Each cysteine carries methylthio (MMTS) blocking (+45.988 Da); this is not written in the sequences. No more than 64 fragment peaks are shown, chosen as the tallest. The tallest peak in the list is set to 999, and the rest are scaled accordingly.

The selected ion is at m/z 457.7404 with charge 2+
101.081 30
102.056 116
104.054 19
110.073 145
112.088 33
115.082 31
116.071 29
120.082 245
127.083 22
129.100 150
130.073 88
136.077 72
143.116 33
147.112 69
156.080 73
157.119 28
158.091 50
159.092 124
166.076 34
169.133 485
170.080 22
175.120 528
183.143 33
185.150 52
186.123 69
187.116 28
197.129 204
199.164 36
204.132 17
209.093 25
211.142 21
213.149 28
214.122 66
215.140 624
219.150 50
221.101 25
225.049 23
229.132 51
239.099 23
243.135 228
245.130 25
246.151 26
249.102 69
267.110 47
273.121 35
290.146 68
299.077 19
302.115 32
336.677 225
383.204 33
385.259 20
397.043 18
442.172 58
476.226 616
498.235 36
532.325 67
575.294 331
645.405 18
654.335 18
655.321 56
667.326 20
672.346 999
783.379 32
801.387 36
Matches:
1. IEPVWDR, probability 99%
Molecular formula: C42H63N11O12; Calculated monoisotopic mass: 913.4658 Da; Error: +0.5 ppm; Backbone bonds with an ion: 6 of 6; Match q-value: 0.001; Observed mass: 913.466 Da; Order not shown by the fragments: none
Identified fragments:
m/z 102.06: immonium E
m/z 112.09: immonium R-NH3
m/z 158.09: y1-NH3
m/z 159.09: immonium W
m/z 169.13: int(PV-CO)
m/z 175.12: y1
m/z 197.13: int(PV)
m/z 215.14: a2
m/z 243.14: b2
m/z 273.12: y2-NH3
m/z 290.15: y2
m/z 302.12: int(WD)
m/z 336.68: y5^2+
m/z 476.23: y3
m/z 498.24: int(PVWD)
m/z 575.29: y4
m/z 654.34: y5-H2O
m/z 655.32: y5-NH3
m/z 672.35: y5
m/z 783.38: y6-H2O
m/z 801.39: y6

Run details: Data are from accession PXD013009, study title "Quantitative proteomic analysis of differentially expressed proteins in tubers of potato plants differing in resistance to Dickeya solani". Origin (species): Solanum tuberosum. The study compares tuber proteomes of potato cultivars and diploid Solanum hybrid clones that are highly resistant or susceptible to the soft-rot bacterium Dickeya solani. Tubers were wounded and inoculated with bacteria, mock-inoculated with water, or left intact, and sampled 8 hours later for label-free proteomics. The sample: material: tuber tissue. The digesting enzyme was trypsin. The peptides were measured on Q Exactive.